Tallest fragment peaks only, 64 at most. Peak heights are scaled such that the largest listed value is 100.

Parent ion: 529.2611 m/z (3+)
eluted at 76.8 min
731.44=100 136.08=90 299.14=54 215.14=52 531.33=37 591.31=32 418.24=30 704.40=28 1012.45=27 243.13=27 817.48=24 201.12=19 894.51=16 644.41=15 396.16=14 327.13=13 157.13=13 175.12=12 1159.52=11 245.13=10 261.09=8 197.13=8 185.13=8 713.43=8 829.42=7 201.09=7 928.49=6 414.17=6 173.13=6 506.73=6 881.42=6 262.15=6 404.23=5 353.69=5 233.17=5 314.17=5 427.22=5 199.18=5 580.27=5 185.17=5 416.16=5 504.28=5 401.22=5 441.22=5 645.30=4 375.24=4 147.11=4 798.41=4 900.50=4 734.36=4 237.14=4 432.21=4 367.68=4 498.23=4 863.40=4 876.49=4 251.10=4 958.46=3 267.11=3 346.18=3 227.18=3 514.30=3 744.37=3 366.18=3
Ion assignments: a2 215.14, y8 1012.45, b2 243.13, y9 1159.52, y2-H2O 261.09, y8++ 506.73, b3 314.17, y9++ 580.27, y3 416.16
Candidate: LEAIFPERDVHEM
Probability: 0.85
Elemental formula: C70H108N18O22S; Calculated monoisotopic mass: 1584.7606 Da; Mass error: +0.5 ppm; Matched intensity: 17%; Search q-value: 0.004; Source protein: Peptidase C26 (HMPREF0397_0372, D5RAY7); Protein positions: 87-99; Protein's organism: Fusobacterium nucleatum; Neutral mass: 1584.761 Da; Cleavage: one end was not made by the enzyme

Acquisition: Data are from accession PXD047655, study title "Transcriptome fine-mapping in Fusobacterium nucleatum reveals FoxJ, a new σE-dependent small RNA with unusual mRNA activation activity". Biological source: Fusobacterium nucleatum subsp. nucleatum ATCC 23726. Sample conditions: strain: ATCC 23726; material: cells; genome: NZ_CP028109.1. The digest was prepared with trypsin. Measured on Orbitrap Fusion (HCD).